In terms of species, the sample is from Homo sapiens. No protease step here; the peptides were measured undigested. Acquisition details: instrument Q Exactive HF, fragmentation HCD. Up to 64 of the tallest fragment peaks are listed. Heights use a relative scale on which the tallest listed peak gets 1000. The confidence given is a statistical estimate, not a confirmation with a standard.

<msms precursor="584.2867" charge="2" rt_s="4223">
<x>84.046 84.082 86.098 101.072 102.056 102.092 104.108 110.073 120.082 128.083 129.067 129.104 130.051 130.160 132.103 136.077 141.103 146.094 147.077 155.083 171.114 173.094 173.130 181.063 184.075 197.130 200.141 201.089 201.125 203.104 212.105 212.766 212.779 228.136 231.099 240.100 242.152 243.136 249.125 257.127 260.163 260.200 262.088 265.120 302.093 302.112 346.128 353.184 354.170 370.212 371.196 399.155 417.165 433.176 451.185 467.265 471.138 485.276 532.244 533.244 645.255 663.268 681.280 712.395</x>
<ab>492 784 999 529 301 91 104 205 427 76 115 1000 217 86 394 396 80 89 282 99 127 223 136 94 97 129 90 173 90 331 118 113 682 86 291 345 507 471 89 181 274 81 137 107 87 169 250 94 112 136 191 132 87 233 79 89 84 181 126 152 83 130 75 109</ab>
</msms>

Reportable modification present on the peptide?
No modification to report.

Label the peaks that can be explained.
84.046: immonium E-H2O, 86.098: immonium L/I, 101.072: immonium Q, 102.056: immonium E, 132.103: y1, 136.077: immonium Y, 203.104: a2, 231.099: b2, 242.152: y2-H2O, 243.136: y2-NH3, 260.163: y2, 346.128: b3, 370.212: y3-H2O, 371.196: y3-NH3, 399.155: b4-H2O, 417.165: b4, 451.185: int. DAYT, 663.268: b6-H2O, 681.280: b6

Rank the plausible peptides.
TEDAYTVQQL
Confidence: high, 99%

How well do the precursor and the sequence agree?
Against the calculated m/z of 584.2800, the error is +11.4 ppm.

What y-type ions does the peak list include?
y1 and y2.